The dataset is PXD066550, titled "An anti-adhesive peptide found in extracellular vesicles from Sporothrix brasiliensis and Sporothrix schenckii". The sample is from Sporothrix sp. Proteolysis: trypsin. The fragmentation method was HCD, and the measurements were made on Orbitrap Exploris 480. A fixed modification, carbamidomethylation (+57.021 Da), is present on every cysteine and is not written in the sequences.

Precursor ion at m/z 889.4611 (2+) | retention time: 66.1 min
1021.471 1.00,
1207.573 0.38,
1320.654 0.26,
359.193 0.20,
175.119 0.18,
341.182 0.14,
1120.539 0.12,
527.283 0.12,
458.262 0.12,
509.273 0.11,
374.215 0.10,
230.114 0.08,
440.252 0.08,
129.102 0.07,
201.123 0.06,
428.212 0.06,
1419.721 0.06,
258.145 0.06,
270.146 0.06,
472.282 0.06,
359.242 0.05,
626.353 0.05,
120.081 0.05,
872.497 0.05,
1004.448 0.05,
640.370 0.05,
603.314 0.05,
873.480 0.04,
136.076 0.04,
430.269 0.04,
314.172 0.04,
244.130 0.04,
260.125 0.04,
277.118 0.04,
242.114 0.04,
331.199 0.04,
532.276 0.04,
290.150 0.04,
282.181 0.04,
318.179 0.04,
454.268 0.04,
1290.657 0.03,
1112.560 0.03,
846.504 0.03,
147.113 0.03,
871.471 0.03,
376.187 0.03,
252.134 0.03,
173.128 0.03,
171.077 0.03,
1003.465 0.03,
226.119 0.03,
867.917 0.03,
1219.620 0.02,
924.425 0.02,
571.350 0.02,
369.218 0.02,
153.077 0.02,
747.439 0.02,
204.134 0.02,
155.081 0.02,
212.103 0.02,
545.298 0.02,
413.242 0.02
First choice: VTSAVISVPSNFSDAQR
Confidence: 99%
Modifications: none; Molecular formula: C76H124N22O27; Precursor mass error: +3.9 ppm; Intensity explained: 67%; Bonds covered: 9 of 16; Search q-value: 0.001; Protein: Hsp70 protein that interacts with Zuo1p (SSZ1, A0ABP0B7W1); Protein positions: 167-183; Observed mass: 1776.908 Da; Residues whose order the peaks leave open: V1-T2, S3-A4, S10-D14, A15-Q16
Fragment matches:
1021.471 1.00 [y9],
1207.573 0.38 [y11],
1320.654 0.26 [y12],
359.193 0.20 [b4],
175.119 0.18 [y1],
341.182 0.14 [b4-H2O],
1120.539 0.12 [y10],
527.283 0.12 [none],
458.262 0.12 [b5],
509.273 0.11 [none],
374.215 0.10 [y3],
230.114 0.08 [none],
440.252 0.08 [b5-H2O],
129.102 0.07 [none],
201.123 0.06 [b2],
428.212 0.06 [none],
1419.721 0.06 [y13],
258.145 0.06 [internal-SAV],
270.146 0.06 [b3-H2O],
472.282 0.06 [none],
359.242 0.05 [none],
626.353 0.05 [none],
120.081 0.05 [immonium F],
872.497 0.05 [none],
1004.448 0.05 [y9-NH3],
640.370 0.05 [b7-H2O],
603.314 0.05 [none],
873.480 0.04 [none],
136.076 0.04 [none],
430.269 0.04 [a5],
314.172 0.04 [none],
244.130 0.04 [none],
260.125 0.04 [internal-TSA],
277.118 0.04 [none],
242.114 0.04 [internal-TSA-H2O],
331.199 0.04 [a4],
532.276 0.04 [none],
290.150 0.04 [none],
282.181 0.04 [none],
318.179 0.04 [none],
454.268 0.04 [none],
1290.657 0.03 [none],
1112.560 0.03 [none],
846.504 0.03 [none],
147.113 0.03 [none],
871.471 0.03 [none],
376.187 0.03 [none],
252.134 0.03 [none],
173.128 0.03 [a2],
171.077 0.03 [none],
1003.465 0.03 [y9-H2O],
226.119 0.03 [none],
867.917 0.03 [none],
1219.620 0.02 [none],
924.425 0.02 [y8],
571.350 0.02 [b6],
369.218 0.02 [none],
153.077 0.02 [none],
747.439 0.02 [none],
204.134 0.02 [none],
155.081 0.02 [none],
212.103 0.02 [none],
545.298 0.02 [none],
413.242 0.02 [none]